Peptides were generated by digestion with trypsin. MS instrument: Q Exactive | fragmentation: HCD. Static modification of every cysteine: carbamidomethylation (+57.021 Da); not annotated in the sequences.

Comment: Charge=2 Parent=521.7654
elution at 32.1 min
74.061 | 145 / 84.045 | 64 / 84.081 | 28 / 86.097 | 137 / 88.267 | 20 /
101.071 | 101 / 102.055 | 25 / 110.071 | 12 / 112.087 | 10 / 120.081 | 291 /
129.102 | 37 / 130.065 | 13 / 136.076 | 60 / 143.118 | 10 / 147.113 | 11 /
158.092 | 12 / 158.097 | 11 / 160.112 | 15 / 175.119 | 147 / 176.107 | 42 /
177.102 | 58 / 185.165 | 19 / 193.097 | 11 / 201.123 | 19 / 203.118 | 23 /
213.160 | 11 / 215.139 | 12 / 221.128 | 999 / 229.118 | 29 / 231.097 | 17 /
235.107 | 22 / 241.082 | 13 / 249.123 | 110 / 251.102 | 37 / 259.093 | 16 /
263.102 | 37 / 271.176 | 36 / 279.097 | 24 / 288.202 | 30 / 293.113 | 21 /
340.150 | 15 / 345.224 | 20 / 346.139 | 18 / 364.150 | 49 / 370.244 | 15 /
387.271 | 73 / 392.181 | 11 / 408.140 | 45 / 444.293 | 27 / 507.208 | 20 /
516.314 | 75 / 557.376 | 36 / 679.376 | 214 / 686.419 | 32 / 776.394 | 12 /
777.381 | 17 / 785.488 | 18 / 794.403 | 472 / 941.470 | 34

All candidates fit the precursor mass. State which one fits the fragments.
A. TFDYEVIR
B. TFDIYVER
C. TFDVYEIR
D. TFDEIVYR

Choose A, TFDYEVIR.

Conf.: confident
Fragment ions: 175.119 (y1), 288.202 (y2), 387.271 (y3), 516.314 (y4), 679.376 (y5), 794.403 (y6), 941.470 (y7), 249.123 (b2), 364.150 (b3), 158.092 (y1-NH3), 271.176 (y2-NH3), 370.244 (y3-NH3), 776.394 (y6-H2O), 777.381 (y6-NH3), 346.139 (b3-H2O), 74.061 (a1), 221.128 (a2), 185.165 (internal VI-CO), 201.123 (internal EV-CO), 213.160 (internal VI), 229.118 (internal EV), 235.107 (internal FD-CO), 251.102 (internal DY-CO), 263.102 (internal FD), 279.097 (internal DY), 293.113 (internal YE), 392.181 (internal YEV), 408.140 (internal DYE), 507.208 (internal DYEV), 84.045 (immonium E-H2O), 86.097 (immonium L/I), 102.055 (immonium E), 112.087 (immonium R-NH3), 120.081 (immonium F), 136.076 (immonium Y)